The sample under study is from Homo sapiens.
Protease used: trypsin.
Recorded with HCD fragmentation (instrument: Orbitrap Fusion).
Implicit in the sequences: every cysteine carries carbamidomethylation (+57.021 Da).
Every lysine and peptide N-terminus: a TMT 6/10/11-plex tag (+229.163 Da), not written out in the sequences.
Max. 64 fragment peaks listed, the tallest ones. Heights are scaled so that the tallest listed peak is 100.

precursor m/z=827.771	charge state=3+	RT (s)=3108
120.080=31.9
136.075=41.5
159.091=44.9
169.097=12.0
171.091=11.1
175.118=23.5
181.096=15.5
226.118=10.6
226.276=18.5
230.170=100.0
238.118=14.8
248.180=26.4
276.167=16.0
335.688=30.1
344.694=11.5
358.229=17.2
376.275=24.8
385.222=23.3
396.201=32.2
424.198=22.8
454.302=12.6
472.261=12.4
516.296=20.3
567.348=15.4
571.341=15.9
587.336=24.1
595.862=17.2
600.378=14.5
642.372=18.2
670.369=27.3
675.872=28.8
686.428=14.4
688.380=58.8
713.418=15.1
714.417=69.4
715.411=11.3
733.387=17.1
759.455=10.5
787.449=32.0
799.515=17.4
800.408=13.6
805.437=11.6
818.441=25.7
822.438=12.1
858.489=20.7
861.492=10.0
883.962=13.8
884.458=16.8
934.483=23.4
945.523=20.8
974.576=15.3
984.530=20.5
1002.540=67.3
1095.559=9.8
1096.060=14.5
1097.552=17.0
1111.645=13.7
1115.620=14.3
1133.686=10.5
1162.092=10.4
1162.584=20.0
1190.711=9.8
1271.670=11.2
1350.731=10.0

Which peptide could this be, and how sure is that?
QNVAYEYLCHLEEAKR
Probability: 0.99

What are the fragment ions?
* 136.075 = imm Y
* 175.118 = y1
* 230.170 = intact tag
* 358.229 = b1
* 571.341 = b3
* 642.372 = b4
* 805.437 = b5
* 861.492 = y5
* 934.483 = b6
* 974.576 = y6
* 1097.552 = b7
* 1111.645 = y7
* 1271.670 = y8

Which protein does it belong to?
Ras GTPase-activating-like protein IQGAP1 (IQGAP1, P46940), residues 37 to 52.

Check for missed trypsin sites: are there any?
The number of missed sites is 1: after K15.

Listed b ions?
b1, b3, b4, b5, b6 and b7.